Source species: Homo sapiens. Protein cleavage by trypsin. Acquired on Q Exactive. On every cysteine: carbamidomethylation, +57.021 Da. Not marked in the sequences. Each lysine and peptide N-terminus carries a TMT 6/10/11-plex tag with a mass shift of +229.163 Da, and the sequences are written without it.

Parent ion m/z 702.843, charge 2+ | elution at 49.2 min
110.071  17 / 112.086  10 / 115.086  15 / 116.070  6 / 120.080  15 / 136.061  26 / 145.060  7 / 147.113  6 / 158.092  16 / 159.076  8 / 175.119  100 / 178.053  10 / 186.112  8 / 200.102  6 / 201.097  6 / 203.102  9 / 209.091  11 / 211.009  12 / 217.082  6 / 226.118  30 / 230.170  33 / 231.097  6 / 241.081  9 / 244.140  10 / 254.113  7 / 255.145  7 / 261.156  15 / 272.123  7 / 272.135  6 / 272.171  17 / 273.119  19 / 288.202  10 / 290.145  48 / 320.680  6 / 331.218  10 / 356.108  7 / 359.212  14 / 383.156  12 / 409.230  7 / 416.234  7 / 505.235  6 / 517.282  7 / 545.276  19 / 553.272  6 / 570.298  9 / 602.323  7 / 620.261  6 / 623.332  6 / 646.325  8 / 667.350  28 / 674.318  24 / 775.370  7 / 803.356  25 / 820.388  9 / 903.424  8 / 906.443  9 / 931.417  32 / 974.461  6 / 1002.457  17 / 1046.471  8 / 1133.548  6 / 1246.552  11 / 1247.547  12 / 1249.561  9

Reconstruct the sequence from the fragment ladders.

The precursor m/z of 702.843 at charge 2+ translates to a neutral mass of 1403.671 Da.

Stepping through the y ions from the C-terminus, beginning from water plus a proton (19.018):
y1 175.119: +156.101 = R
y2 290.145: +115.026 = tentatively D
y? 602.323: +312.178 = unidentified residues
y? 1046.471: +444.148 = unidentified residues
Whole peptide (MH+) minus the last y ion: 358.21 = E with the terminal +229.16

b-ion series, N-terminus onward, starting at 1.007 (a proton):
b1 359.212: +358.205 = E with the terminal +229.16
b2 416.234: +57.022 = G
b3 545.276: +129.042 = E
b4 674.318: +129.042 = E
b5 803.356: +129.038 = E
b6 931.417: +128.061 = Q
b7 1002.457: +71.040 = A
Beyond the last b ion, up to the whole peptide (MH+, less water): 384.21 = unidentified residues

Across the two ladders, b 1002.457 to the complement of y 290.145: 113.08 = L/I

What the steps support is EGEEEQAL[115.026]R; they leave the rest open. Mass does not tell L from I, so L stands for either.

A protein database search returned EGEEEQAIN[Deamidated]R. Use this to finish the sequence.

N[Deamidated] weighs 115.027, for the gap of 115.026.
Total: 1403.673 Da calculated, 1403.671 Da from the precursor.

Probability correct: 99%
What each peak is: immonium R-NH3 (112.09), y1-NH3+ (158.09), y1+ (175.12), int QA (200.10), intact tag (230.17), y2-H2O+ (272.14), y2-NH3+ (273.12), y2+ (290.15), a1+ (331.22), b1+ (359.21), b2+ (416.23), a3+ (517.28), b3+ (545.28), y5+ (602.32), a4+ (646.33), b4+ (674.32), a5+ (775.37), b5+ (803.36), a6+ (903.42), b6+ (931.42), a7+ (974.46), b7+ (1002.46), y9+ (1046.47)